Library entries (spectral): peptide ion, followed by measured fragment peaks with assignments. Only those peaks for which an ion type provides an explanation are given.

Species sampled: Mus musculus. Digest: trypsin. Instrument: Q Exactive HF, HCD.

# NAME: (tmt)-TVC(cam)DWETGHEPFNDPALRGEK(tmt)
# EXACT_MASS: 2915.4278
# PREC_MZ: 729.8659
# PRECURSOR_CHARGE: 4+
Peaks
120.0811   148 [imm. F]
141.1022   74 [internal PA-CO]
159.0918   465 [imm. W]
167.0929   231 [internal GH-CO]
169.0974   111 [internal PA]
195.0878   192 [internal GH]
217.1337   140 [internal PF-CO]
230.1704   519 [whole tag]
239.1140   165 [internal HE-CO]
245.1289   96 [internal PF]
249.0984   90 [internal HE-H2O]
267.1088   189 [internal HE]
296.1355   171 [internal TGH]
303.2235   77 [a1]
324.1302   112 [internal GHE]
331.2173   186 [b1]
376.2762   156 [y1]
377.1457   36 [internal FND]
402.2915   41 [a2]
425.1779   61 [internal ETGH]
430.2860   232 [b2]
438.2826   85 [internal PALR]
474.1986   149 [internal WETG]
491.7979   65 [y7-NH3^2]
500.3115   1000 [y7^2]
562.3411   311 [y3]
590.3181   112 [b3]
624.3474   35 [internal PALRGE]
701.4147   72 [y4-NH3]
705.3446   980 [b4]
736.9067   218 [y11^2]
737.4092   260 [y11^2 13C]
814.4982   77 [y5-NH3]
863.4260   86 [a5]
891.4233   162 [b5]
982.5863   75 [y7-NH3]
999.6142   112 [y7]
1000.6213   127 [y7 13C]
1020.4678   200 [b6]
1103.5015   34 [b7-H2O]
1121.5128   114 [b7]
1160.5216   82 [b8-H2O]
1178.5361   267 [b8]
Reliability: 0.99

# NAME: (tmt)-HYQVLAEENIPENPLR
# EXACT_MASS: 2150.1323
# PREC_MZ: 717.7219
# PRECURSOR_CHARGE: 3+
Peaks
136.0758   260 [imm. Y]
158.0925   146 [y1-NH3]
175.1191   364 [y1]
201.0872   70 [internal AE]
211.1440   112 [internal IP]
227.1028   118 [internal PE]
230.1704   1000 [whole tag]
244.0931   96 [internal EN]
325.1875   68 [internal NIP]
329.6793   690 [b3^2]
341.1460   146 [internal PEN]
367.2289   332 [b1]
368.2298   355 [y3-NH3]
379.2130   297 [b4^2]
435.7573   67 [b5^2]
482.2729   91 [y4-NH3]
499.2985   141 [y4]
530.2926   381 [b2]
628.3405   122 [y5]
658.3509   525 [b3]
725.3947   869 [y6]
729.4255   135 [a4]
757.4189   320 [b4]
870.5027   141 [b5]
941.5386   96 [b6]
952.5198   87 [y8]
Reliability: 0.99